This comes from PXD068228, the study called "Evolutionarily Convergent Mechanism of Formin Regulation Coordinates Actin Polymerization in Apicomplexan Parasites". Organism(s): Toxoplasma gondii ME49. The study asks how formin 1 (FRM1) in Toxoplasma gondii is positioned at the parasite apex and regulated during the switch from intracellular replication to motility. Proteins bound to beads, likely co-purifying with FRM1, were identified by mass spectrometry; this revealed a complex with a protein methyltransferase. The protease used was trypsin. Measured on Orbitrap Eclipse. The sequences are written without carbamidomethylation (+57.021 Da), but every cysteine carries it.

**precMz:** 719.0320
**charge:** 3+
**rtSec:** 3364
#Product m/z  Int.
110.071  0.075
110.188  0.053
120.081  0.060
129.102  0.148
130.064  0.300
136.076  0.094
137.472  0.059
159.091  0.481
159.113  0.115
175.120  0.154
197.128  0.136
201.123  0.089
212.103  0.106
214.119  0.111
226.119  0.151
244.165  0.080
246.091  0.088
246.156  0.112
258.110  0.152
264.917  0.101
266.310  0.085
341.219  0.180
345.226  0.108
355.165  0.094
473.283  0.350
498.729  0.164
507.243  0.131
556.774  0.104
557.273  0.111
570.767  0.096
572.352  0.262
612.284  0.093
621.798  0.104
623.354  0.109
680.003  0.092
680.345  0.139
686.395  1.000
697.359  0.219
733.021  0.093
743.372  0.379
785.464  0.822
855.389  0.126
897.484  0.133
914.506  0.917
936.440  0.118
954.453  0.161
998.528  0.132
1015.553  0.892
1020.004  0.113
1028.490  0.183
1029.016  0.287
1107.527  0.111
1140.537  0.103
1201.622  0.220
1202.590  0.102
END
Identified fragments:
y1 +R: 175.120
y2 +A: 246.156
y3 +V: 345.226
y4 +Q: 473.283
y5 +V: 572.352
y6 +N: 686.395
y7 +V: 785.464
y8 +E: 914.506
y9 +T: 1015.553
y10 +W: 1201.622
b2 +VP: 197.128
b6: 697.359
b8 +EQ: 954.453
b9 +W: 1140.537
b9++: 570.767
y8-NH3: 897.484
y9-NH3: 998.528
y17-NH3++: 1020.004
b8-H2O: 936.440
b10-H2O++: 612.284
int VN: 214.119
int PQ: 226.119
int QE: 258.110
Imm-W: 159.091
Possible identities:
1. VPQEKDEQWTEVNVQVAR 99%
Calculated monoisotopic mass: 2154.0705 Da
Error: +1.7 ppm
Explained intensity: 64%
Cleavages seen: 12 of 17
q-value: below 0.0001
Protein match: Transmembrane protein (TGME49_289360, S8EWW9)
Position in protein: 234-251
Protein's organism: Toxoplasma gondii
Measured neutral mass: 2154.074 Da